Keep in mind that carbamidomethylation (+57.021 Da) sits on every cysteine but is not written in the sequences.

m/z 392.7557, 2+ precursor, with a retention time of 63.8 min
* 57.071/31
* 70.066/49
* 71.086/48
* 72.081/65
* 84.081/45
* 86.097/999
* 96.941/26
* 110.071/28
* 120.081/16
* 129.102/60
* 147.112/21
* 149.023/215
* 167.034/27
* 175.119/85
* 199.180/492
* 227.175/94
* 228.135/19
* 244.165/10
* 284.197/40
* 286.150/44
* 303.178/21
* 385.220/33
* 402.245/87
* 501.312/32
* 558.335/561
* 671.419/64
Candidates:
#1 LLGVVQR | almost certain
Molecular formula: C35H65N11O9
Theoretical neutral mass: 783.4967 Da
Bonds covered: 6 of 6
Taxon: Drosophila melanogaster
Observed mass: 783.497 Da
Order taken from the database: none
Fragment ions: 86.097 -> imm. L/I, 558.335 -> y5, 199.180 -> a2, 227.175 -> b2, 402.245 -> y3, 175.119 -> y1, 72.081 -> imm. V, 671.419 -> y6, 286.150 -> y2-NH3, 284.197 -> b3, 385.220 -> y3-NH3, 501.312 -> y4, 303.178 -> y2, 228.135 -> VQ internal

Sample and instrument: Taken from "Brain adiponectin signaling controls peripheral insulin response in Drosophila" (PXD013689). In terms of species, the sample is from Drosophila melanogaster. Digestion of the proteins employed trypsin. What were the spectra measured on? Q Exactive.